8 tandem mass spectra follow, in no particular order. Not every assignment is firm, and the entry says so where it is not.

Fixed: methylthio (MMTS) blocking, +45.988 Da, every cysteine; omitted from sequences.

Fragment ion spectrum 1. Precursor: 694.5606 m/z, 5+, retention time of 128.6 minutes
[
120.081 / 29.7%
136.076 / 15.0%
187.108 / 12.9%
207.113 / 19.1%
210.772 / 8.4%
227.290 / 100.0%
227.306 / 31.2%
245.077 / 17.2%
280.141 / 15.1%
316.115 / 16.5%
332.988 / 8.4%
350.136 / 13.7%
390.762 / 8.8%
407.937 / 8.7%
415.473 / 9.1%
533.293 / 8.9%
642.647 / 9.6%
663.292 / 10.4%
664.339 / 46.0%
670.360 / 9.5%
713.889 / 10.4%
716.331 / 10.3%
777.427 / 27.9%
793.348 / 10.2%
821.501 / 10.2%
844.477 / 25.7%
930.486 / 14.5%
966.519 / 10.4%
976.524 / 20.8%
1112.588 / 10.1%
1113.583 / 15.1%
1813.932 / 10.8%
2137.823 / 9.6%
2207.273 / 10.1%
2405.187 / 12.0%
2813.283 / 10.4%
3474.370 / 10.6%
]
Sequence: AHAIGVDLVSFDEALATADFISLHMPLTPTTSK
P(correct): 0.60
Annotated peaks:
664.339 → b7
120.081 → Imm-F
777.427 → b8
844.477 → y8
316.115 → internal DEA
280.141 → b3
1113.583 → y21-H2O^2+
930.486 → y17^2+
350.136 → internal SFD
1112.588 → y10
533.293 → y5

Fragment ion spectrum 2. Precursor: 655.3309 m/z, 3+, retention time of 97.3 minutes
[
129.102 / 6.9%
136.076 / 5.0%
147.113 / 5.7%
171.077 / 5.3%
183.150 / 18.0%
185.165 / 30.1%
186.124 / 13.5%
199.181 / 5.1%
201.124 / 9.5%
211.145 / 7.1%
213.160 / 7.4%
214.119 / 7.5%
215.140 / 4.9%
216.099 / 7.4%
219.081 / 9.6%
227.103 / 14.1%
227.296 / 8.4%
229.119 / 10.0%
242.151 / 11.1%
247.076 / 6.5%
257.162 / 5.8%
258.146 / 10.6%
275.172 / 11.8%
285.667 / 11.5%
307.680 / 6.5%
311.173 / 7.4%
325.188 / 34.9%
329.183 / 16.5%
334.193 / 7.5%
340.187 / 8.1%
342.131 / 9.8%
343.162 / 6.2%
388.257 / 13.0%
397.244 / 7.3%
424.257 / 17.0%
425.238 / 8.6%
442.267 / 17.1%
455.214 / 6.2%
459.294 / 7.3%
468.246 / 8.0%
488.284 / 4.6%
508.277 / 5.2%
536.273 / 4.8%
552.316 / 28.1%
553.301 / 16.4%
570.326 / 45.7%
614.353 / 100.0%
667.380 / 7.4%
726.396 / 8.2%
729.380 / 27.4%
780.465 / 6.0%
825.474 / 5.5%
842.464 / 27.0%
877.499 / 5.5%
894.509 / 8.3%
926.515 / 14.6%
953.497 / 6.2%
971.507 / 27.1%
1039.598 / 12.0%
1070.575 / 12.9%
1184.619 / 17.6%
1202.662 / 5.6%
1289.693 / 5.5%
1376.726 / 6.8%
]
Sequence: LVDMESSYLTVEFFRK
P(correct): 0.90
Chemical formula: C90H138N20O27S; Backbone bonds with an ion: 8 of 15
Annotated peaks:
185.165 → a2
926.515 → y7
1039.598 → y8
726.396 → y5
213.160 → b2
129.102 → y1-H2O
1376.726 → y11
147.113 → y1
1202.662 → y9
1289.693 → y10
136.076 → Imm-Y

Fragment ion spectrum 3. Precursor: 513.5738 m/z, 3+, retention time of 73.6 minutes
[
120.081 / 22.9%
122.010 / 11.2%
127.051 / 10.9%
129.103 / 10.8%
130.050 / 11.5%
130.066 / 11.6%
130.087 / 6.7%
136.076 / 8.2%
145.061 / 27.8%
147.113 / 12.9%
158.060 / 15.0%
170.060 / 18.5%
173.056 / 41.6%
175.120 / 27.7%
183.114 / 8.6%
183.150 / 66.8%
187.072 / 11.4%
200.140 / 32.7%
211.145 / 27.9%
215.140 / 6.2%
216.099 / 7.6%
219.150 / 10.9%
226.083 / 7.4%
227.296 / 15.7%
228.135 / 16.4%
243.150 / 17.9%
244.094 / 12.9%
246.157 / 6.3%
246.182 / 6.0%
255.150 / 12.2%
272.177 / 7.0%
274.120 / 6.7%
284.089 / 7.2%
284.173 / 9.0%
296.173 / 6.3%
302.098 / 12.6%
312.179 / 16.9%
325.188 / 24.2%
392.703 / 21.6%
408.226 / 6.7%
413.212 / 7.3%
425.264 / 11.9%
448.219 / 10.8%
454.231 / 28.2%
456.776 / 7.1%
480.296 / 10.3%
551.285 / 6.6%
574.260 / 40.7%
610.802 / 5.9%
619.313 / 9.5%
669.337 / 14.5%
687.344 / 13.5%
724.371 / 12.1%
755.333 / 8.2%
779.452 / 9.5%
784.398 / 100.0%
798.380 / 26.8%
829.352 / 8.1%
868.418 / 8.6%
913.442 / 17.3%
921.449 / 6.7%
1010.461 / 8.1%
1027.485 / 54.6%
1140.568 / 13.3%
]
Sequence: DGEPLNEPLCLHR
P(correct): 0.99
Chemical formula: C64H103N19O21S2; Backbone bonds with an ion: 11 of 12
Annotated peaks:
784.398 → y6
183.150 → internal PL-CO
1027.485 → y8
173.056 → b2
574.260 → y4
200.140 → internal LN-CO
454.231 → internal EPLN
211.145 → internal PL
145.061 → a2
175.120 → y1
325.188 → internal PLN
392.703 → y6^2+
913.442 → y7
312.179 → y2
228.135 → internal LN
687.344 → y5
1140.568 → y9
244.094 → internal NE
302.098 → b3
425.264 → y3
187.072 → internal GE
448.219 → y7-H2O^2+
619.313 → y10^2+
1010.461 → y8-NH3
216.099 → internal NE-CO
226.083 → internal NE-H2O
413.212 → y10^3+
284.089 → b3-H2O
551.285 → internal PLNEP
610.802 → y10-NH3^2+

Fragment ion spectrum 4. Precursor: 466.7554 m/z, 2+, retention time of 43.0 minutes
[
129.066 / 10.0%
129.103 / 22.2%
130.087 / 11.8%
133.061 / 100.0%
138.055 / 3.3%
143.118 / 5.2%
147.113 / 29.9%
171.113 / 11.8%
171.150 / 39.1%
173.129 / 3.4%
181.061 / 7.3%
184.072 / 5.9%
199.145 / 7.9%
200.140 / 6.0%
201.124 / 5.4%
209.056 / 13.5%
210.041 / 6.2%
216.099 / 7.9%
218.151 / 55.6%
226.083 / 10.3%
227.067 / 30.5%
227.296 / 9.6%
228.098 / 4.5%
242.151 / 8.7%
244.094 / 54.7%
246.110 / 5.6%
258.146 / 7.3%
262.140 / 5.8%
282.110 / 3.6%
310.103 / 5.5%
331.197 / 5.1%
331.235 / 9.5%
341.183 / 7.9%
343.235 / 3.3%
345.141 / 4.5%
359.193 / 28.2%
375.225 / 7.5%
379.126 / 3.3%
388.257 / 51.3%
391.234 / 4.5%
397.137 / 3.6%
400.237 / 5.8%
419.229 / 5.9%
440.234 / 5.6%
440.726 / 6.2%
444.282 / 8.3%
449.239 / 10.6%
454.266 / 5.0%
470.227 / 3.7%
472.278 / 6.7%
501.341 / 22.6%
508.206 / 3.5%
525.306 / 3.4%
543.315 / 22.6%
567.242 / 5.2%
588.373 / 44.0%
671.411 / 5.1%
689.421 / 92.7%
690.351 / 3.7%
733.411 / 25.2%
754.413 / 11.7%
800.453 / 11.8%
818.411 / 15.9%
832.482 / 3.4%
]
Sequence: DQTSIGIAK
P(correct): 0.99
Chemical formula: C39H69N11O15; Backbone bonds with an ion: 7 of 8
Annotated peaks:
689.421 → y7
218.151 → y2
244.094 → b2
388.257 → y4
588.373 → y6
227.067 → b2-NH3
147.113 → y1
359.193 → internal TSIG
501.341 → y5
129.103 → y1-H2O
171.113 → internal IG
800.453 → y8-NH3
130.087 → y1-NH3
226.083 → b2-H2O
331.235 → y3
242.151 → internal GIA
216.099 → a2
258.146 → internal SIG
200.140 → y2-H2O
400.237 → y8-H2O^2+
201.124 → y2-NH3
143.118 → internal IG-CO
671.411 → y7-H2O
345.141 → b3

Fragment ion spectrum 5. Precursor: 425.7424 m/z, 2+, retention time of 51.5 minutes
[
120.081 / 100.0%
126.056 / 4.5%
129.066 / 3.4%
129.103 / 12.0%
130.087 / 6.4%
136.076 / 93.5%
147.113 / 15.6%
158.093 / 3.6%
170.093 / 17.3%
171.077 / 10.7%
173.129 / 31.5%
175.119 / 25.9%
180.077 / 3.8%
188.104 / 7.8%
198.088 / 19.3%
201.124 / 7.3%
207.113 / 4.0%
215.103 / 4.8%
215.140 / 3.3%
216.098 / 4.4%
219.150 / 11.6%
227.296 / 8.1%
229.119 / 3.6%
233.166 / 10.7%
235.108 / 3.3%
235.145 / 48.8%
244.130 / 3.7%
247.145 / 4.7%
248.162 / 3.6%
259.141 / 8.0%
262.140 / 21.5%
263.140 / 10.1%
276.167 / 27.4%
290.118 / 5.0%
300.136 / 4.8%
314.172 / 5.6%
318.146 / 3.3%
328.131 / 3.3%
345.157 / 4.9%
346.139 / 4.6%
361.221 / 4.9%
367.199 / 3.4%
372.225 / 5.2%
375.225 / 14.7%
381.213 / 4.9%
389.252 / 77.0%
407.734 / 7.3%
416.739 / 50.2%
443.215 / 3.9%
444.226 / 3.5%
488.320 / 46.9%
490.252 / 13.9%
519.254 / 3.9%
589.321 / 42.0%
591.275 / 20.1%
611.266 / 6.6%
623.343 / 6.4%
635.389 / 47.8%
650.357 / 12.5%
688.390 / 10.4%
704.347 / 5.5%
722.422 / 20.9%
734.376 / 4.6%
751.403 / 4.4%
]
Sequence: QSFVLTR
P(correct): 0.99
Chemical formula: C38H63N11O11; Backbone bonds with an ion: 6 of 6
Annotated peaks:
120.081 → Imm-F
389.252 → y3
416.739 → p-H2O^2+
635.389 → y5
488.320 → y4
276.167 → y2
175.119 → y1
722.422 → y6
198.088 → b2-H2O
219.150 → internal FV-CO
259.141 → y2-NH3
188.104 → a2
372.225 → y3-NH3
345.157 → b3-H2O
247.145 → internal FV
346.139 → b3-NH3
216.098 → b2
207.113 → internal SF-CO
158.093 → y1-NH3
444.226 → b4-H2O
215.140 → internal LT
235.108 → internal SF

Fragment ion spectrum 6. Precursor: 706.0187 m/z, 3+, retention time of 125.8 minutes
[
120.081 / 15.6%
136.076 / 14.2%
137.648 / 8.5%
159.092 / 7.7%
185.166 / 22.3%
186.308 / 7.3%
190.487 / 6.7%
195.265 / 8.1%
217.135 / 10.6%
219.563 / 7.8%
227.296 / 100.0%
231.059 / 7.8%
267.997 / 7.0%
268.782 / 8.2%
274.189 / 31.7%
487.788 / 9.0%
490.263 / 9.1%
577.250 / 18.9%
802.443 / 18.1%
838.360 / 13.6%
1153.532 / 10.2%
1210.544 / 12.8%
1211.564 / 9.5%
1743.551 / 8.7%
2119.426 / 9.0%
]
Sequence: LVYGLFNVGPFAFNPSCPK
P(correct): 0.60
Annotated peaks:
185.166 → a2
577.250 → y5
120.081 → Imm-F
136.076 → Imm-Y
838.360 → y7
1210.544 → y11
1153.532 → y10

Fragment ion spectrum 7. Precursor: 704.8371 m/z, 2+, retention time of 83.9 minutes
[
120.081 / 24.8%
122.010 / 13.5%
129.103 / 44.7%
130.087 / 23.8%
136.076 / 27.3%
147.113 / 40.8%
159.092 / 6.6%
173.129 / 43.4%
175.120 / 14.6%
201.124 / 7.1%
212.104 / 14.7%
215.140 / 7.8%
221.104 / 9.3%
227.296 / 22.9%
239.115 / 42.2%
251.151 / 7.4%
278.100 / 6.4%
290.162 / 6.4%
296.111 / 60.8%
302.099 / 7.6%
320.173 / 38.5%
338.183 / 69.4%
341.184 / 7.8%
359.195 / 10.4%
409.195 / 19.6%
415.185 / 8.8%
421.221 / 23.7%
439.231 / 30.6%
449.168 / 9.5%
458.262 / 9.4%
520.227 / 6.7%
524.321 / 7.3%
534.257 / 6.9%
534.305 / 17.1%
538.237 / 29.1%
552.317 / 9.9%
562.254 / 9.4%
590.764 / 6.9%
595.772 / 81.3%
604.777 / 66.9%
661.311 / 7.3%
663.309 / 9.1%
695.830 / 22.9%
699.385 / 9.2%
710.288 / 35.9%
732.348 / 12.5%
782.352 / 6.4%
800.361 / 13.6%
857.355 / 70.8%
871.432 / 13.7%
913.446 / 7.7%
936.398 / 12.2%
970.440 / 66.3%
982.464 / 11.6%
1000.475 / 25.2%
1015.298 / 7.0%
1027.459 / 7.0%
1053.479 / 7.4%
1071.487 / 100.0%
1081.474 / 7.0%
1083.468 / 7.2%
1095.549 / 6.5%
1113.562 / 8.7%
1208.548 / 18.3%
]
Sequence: SLHTLFGDELCK
P(correct): 0.99
Chemical formula: C61H97N15O19S2; Backbone bonds with an ion: 9 of 11
Annotated peaks:
1071.487 → y9
595.772 → y10-H2O^2+
857.355 → y7
338.183 → b3
604.777 → y10^2+
970.440 → y8
296.111 → y2
129.103 → y1-H2O
173.129 → a2
239.115 → internal HT
147.113 → y1
320.173 → b3-H2O
710.288 → y6
439.231 → b4
538.237 → y4
1000.475 → b9
120.081 → Imm-F
130.087 → y1-NH3
421.221 → b4-H2O
695.830 → p-H2O^2+
409.195 → y3
1208.548 → y10
534.305 → b5-H2O
871.432 → b8
982.464 → b9-H2O
552.317 → b5
449.168 → internal FGDE
221.104 → internal HT-H2O
699.385 → b6
415.185 → internal GDEL
1113.562 → b10
215.140 → internal TL
302.099 → internal GDE
251.151 → internal LH
1053.479 → y9-H2O
524.321 → a5
201.124 → b2
520.227 → y4-H2O
1095.549 → b10-H2O
278.100 → y2-H2O

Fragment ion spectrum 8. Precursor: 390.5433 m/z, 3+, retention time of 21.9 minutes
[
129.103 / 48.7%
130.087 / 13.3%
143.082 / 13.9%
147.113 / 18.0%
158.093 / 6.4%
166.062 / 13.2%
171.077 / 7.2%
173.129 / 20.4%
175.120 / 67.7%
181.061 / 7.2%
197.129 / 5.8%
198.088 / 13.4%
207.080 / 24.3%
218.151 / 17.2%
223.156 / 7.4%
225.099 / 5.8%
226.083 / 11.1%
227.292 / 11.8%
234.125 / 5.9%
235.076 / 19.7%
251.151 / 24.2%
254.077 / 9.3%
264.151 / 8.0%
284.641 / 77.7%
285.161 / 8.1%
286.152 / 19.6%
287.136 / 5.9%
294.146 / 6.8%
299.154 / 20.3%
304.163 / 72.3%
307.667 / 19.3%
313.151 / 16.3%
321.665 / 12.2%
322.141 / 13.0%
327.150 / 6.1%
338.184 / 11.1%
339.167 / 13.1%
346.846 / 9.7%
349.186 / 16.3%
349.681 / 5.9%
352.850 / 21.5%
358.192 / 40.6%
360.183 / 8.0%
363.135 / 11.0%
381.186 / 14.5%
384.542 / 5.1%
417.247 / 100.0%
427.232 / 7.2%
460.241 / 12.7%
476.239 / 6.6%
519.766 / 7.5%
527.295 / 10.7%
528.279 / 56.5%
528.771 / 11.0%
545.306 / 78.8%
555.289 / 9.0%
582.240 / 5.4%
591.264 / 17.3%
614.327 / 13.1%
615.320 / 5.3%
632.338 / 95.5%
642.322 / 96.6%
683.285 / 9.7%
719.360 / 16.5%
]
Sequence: LHSIKDEEAK
P(correct): 0.90
Chemical formula: C50H84N14O18; Backbone bonds with an ion: 8 of 9
Annotated peaks:
129.103 → y1-H2O
251.151 → b2
352.850 → y9^3+
147.113 → y1
591.264 → y5
218.151 → y2
719.360 → y6
130.087 → y1-NH3
460.241 → y8^2+
338.184 → b3
528.771 → y9^2+
360.183 → y6^2+
519.766 → y9-H2O^2+
223.156 → a2
476.239 → y4
384.542 → p-H2O^3+

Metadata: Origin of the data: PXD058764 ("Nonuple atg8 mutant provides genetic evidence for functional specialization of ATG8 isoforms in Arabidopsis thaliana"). Sample from Arabidopsis thaliana. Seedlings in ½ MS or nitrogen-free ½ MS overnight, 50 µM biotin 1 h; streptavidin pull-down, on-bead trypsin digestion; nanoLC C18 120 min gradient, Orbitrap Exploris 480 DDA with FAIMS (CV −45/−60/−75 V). Conditions of this sample: strain: Col-0; material: seedlings, 7-day-old; extract: streptavidin pull-down of biotinylated proteins, on-bead trypsin digest. Digestion enzyme: trypsin. Peptides were fragmented with HCD and the spectra were recorded on Orbitrap Exploris 480.